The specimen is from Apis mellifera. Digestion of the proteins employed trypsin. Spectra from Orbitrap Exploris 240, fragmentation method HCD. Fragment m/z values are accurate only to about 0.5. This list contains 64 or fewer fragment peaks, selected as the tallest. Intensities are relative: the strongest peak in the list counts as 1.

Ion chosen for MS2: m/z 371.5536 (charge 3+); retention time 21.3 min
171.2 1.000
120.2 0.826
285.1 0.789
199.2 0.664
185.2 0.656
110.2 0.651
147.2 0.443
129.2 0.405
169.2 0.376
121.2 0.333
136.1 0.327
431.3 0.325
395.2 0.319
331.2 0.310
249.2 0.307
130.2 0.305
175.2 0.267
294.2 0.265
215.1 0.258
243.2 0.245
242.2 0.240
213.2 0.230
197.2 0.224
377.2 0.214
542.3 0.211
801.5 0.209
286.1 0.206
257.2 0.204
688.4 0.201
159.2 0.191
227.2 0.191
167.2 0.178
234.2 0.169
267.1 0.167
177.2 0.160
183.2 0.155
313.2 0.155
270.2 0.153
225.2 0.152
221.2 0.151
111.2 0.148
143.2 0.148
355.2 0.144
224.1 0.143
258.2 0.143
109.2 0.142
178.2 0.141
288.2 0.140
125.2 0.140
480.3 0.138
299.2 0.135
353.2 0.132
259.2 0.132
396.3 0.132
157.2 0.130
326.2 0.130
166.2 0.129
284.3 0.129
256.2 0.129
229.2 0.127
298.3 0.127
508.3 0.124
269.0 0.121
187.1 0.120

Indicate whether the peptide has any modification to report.
No, there is none to report.

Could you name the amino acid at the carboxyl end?
K = lysine.

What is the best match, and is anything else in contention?
VVILEQHFK
How sure: very strong
Alternatives: none

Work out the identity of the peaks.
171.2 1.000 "a2+"
120.2 0.826 "imm(F)"
285.1 0.789 "?"
199.2 0.664 "b2+"
185.2 0.656 "?"
110.2 0.651 "imm(H)"
147.2 0.443 "y1+"
129.2 0.405 "y1-H2O+"
169.2 0.376 "?"
121.2 0.333 "?"
136.1 0.327 "?"
431.3 0.325 "y3+"
395.2 0.319 "?"
331.2 0.310 "?"
249.2 0.307 "?"
130.2 0.305 "?"
175.2 0.267 "?"
294.2 0.265 "y2+"
215.1 0.258 "?"
243.2 0.245 "?"
242.2 0.240 "?"
213.2 0.230 "b4++"
197.2 0.224 "?"
377.2 0.214 "?"
542.3 0.211 "?"
801.5 0.209 "y6+"
286.1 0.206 "?"
257.2 0.204 "?"
688.4 0.201 "y5+"
159.2 0.191 "?"
227.2 0.191 "?"
167.2 0.178 "?"
234.2 0.169 "?"
267.1 0.167 "?"
177.2 0.160 "?"
183.2 0.155 "?"
313.2 0.155 "?"
270.2 0.153 "?"
225.2 0.152 "?"
221.2 0.151 "?"
111.2 0.148 "?"
143.2 0.148 "?"
355.2 0.144 "?"
224.1 0.143 "?"
258.2 0.143 "?"
109.2 0.142 "?"
178.2 0.141 "?"
288.2 0.140 "?"
125.2 0.140 "?"
480.3 0.138 "?"
299.2 0.135 "?"
353.2 0.132 "?"
259.2 0.132 "?"
396.3 0.132 "?"
157.2 0.130 "?"
326.2 0.130 "?"
166.2 0.129 "?"
284.3 0.129 "a3+"
256.2 0.129 "?"
229.2 0.127 "?"
298.3 0.127 "?"
508.3 0.124 "?"
269.0 0.121 "?"
187.1 0.120 "?"

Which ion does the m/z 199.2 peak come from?
The peak at m/z 199.2 belongs to b2+, i.e. the first 2 residues (VV), charge 1+.

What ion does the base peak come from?
m/z 171.2 is identified as a2+, representing the first 2 residues (VV), charge 1+, minus CO.

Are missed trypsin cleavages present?
No.

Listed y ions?
y1, y2, y3, y5 and y6.